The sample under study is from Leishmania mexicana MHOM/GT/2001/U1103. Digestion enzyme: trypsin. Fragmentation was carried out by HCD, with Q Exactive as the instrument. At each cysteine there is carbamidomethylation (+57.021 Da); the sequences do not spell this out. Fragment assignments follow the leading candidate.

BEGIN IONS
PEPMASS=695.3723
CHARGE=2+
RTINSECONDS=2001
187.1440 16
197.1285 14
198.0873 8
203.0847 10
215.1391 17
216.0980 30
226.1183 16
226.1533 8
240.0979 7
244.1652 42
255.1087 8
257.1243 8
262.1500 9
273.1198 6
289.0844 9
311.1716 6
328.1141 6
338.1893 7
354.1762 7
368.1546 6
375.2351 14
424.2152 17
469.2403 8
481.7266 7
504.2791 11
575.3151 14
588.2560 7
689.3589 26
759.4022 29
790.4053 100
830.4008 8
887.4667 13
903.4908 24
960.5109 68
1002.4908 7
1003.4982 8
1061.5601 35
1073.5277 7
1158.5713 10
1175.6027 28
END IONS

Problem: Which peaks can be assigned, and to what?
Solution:
m/z 262.1500: y(2) +SR
m/z 375.2351: y(3) +L
m/z 504.2791: y(4) +E
m/z 575.3151: y(5) +A
m/z 689.3589: y(6) +N
m/z 790.4053: y(7) +T
m/z 903.4908: y(8) +I
m/z 960.5109: y(9) +G
m/z 1061.5601: y(10) +T
m/z 1175.6027: y(11) +N
m/z 215.1391: b(2) +LT
m/z 1158.5713: y(11)-NH3
m/z 197.1285: b(2)-H2O
m/z 311.1716: b(3)-H2O
m/z 469.2403: b(5)-H2O
m/z 187.1440: a(2)
m/z 198.0873: internal TN-H2O
m/z 216.0980: internal TN
m/z 255.1087: internal NTG-H2O
m/z 273.1198: internal NTG

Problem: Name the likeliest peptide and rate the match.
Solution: LTNTGITNAELSR
Probability: 99%

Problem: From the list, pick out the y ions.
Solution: y2, y3, y4, y5, y6, y7, y8, y9, y10 and y11.